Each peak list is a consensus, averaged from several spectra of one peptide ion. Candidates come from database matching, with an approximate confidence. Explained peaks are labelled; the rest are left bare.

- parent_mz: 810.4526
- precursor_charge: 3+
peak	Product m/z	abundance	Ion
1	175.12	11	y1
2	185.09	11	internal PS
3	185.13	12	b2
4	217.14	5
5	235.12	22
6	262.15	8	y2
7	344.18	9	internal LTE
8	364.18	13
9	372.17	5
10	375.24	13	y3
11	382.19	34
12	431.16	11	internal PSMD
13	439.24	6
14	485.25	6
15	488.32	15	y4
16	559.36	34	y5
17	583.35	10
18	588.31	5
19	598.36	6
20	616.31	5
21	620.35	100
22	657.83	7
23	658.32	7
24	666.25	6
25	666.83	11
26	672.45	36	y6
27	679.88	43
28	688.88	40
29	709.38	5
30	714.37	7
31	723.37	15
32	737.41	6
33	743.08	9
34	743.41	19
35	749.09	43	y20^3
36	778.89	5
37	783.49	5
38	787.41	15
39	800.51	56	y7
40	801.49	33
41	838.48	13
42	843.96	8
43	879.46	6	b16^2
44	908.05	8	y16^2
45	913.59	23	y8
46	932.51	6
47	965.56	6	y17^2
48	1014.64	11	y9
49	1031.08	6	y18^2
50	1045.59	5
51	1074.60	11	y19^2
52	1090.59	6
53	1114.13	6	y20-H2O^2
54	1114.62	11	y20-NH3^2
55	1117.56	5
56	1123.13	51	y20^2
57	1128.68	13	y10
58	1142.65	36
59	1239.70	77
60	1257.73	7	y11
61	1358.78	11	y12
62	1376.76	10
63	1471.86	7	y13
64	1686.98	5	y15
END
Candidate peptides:
* AIPSMDKSKLTENTLQLAIISR - near certain
Modifications: none
Monoisotopic mass: 2428.3359 Da
Cleavages seen: 19 of 21
Protein's organism: Escherichia coli
Order not shown by the fragments: A1-I2, S8-K9

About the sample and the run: The specimen is from Escherichia coli. Fragmentation was carried out by HCD.